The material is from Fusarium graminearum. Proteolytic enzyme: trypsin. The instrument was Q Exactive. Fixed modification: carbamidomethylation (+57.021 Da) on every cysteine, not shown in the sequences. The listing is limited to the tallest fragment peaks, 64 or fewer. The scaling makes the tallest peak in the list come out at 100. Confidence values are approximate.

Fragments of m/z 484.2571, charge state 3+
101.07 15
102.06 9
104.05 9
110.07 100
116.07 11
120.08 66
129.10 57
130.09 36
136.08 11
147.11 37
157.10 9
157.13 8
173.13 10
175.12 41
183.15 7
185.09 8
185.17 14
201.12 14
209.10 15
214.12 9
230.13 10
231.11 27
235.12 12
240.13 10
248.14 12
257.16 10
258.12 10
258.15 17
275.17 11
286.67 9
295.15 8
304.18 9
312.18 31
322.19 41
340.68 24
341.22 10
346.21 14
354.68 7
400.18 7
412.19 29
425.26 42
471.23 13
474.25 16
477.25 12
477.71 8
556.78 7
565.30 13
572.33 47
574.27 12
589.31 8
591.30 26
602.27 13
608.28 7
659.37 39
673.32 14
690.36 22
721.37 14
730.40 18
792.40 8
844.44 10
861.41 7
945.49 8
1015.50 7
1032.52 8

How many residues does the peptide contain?
Its length is 13 residues.

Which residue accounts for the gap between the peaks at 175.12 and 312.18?
Observed difference: 137.06. Matching residue: histidine (H). Residue mass: 137.06.

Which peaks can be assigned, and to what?
175.12 y1
312.18 y2
425.26 y3
572.33 y4
286.67 y4^2+
659.37 y5
730.40 y6
844.44 y7
945.49 y8
1032.52 y9
565.30 y10^2+
322.19 b3
721.37 b7
792.40 b8
295.15 y2-NH3
1015.50 y9-NH3
556.78 y10-NH3^2+
304.18 b3-H2O
589.31 b6-H2O
861.41 b9-H2O
157.13 a2
157.10 internal-PS-CO
185.09 internal-PS
209.10 internal-AH
235.12 internal-HP
400.18 internal-PSTN
110.07 immonium H
120.08 immonium F

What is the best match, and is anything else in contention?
{"IAHPSTNASFLHR": 0.99}

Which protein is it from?
Uncharacterized protein FGSG_10745 (FGRRES_10745, Q4HWB3, Gibberella zeae), residues 171 to 183.